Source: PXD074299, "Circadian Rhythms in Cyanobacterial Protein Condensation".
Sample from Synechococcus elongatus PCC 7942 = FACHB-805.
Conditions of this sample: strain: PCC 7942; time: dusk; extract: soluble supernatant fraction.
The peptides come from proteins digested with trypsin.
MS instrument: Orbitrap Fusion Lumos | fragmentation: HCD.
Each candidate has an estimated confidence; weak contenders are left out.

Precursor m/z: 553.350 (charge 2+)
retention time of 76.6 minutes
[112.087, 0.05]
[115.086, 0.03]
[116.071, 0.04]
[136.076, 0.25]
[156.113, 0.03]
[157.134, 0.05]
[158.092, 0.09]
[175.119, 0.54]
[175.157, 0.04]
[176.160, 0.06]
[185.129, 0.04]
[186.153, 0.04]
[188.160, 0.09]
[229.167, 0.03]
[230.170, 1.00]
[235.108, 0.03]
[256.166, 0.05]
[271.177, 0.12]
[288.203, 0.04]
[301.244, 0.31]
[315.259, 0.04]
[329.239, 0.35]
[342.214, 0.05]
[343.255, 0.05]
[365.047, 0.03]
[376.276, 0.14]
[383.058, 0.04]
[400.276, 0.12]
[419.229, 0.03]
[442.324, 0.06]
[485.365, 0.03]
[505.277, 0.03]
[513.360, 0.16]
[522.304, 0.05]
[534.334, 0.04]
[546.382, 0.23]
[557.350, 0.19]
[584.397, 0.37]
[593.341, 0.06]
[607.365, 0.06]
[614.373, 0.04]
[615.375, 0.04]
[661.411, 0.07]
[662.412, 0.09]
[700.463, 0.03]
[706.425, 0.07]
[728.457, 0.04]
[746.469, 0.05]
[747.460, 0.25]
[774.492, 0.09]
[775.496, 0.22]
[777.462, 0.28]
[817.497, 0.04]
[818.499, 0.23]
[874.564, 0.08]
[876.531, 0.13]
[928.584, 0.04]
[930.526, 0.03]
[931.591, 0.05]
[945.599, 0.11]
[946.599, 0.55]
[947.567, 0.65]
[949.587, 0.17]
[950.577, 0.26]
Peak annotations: {"tag ion": 230.170, "y1": 175.119, "b4": 584.397, "b1": 329.239, "a1": 301.244, "y7": 777.462, "Imm-Y": 136.076, "b5": 747.460, "b6": 818.499, "b3": 513.360, "y2-NH3": 271.177, "b2": 400.276, "y1-NH3": 158.092, "y6": 706.425, "y5": 593.341, "Imm-R-NH3": 112.087, "y3-NH3": 342.214, "int(ALA)": 256.166, "y4": 522.304, "y2": 288.203, "a3": 485.365, "y4-NH3": 505.277, "int(ALAY)": 419.229}
Sequences that fit: {"[TMT6plex]-VALAYALR": 0.99}
Mods: a TMT 6/10/11-plex tag on the N-terminus
Formula: C49[13C]4H89N12[15N]O12
Calculated mass: 1104.6858 Da
Cleavages seen: 7 of 7
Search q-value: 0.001
Precursor neutral mass: 1104.685 Da
Residues whose order the peaks leave open: none